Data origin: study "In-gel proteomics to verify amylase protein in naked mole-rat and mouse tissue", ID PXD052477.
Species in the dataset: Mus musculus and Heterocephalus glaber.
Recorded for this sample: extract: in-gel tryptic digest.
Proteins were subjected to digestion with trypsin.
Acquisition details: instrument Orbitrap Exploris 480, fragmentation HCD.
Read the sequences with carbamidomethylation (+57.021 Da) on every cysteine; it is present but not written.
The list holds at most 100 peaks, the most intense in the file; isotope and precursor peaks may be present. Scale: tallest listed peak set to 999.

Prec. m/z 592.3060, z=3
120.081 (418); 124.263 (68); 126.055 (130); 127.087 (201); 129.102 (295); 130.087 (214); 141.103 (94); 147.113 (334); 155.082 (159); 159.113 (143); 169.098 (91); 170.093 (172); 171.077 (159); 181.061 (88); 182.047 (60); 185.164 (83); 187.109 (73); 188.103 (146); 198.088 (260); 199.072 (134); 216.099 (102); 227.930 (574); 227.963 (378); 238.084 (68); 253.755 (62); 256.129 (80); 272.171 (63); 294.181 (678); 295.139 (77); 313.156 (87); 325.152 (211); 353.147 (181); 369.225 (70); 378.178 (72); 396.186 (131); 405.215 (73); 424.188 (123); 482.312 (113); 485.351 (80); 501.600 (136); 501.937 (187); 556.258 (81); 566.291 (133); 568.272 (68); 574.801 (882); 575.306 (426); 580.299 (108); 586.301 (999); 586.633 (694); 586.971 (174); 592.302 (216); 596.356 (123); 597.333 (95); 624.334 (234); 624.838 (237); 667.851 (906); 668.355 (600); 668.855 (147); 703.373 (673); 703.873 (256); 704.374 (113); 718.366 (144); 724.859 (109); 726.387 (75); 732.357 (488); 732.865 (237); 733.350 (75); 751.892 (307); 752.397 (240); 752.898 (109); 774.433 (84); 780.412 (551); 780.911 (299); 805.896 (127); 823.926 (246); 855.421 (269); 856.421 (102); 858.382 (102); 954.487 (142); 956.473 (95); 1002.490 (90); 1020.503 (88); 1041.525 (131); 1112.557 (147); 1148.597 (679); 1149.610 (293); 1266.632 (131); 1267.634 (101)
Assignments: p-H2O^3+ 586.30; y11^2+ 667.85; y9^2+ 574.80; p-H2O^3+ isotope 586.63; y9 1148.60; y2 294.18; y12^2+ 703.37; y11^2+ isotope 668.36; y14^2+ 780.41; b14-H2O^2+ 732.36; y9^2+ isotope 575.31; Imm-F 120.08; y1 147.11; y13^2+ 751.89; y14^2+ isotope 780.91; y1-H2O 129.10; y9 isotope 1149.61; b2-H2O 198.09; y12^2+ isotope 703.87; y15^2+ 823.93; y13^2+ isotope 752.40; y10^2+ isotope 624.84; y10^2+ 624.33; p^3+ 592.30; y1-NH3 130.09; int. GP-CO 127.09; y13^3+ isotope 501.94; b4-NH3 353.15; p-H2O^3+ 2nd isotope 586.97; int. GP 155.08; y11^2+ 2nd isotope 668.86; a2 188.10; int. SV-CO 159.11; y13^3+ 501.60; b2-NH3 199.07; y9-NH3^2+ 566.29; b15-H2O^2+ 805.90; b5-NH3 424.19; y12^2+ 2nd isotope 704.37; y13^2+ 2nd isotope 752.90; b2 216.10; int. PLRTE 597.33; int. PA-CO 141.10; int. PA 169.10; int. PAS 256.13; y3-H2O 405.22; int. SV 187.11
Likeliest peptide: QSGPASVPLRTEEEFK (confidence 99%)
PTMs: none
Calculated monoisotopic mass: 1773.8897 Da
Mass error: +3.6 ppm
Explained intensity: 73%
Backbone bonds with an ion: 9 of 15
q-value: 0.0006
Precursor neutral mass: 1773.896 Da
Order not shown by the fragments: P8-E14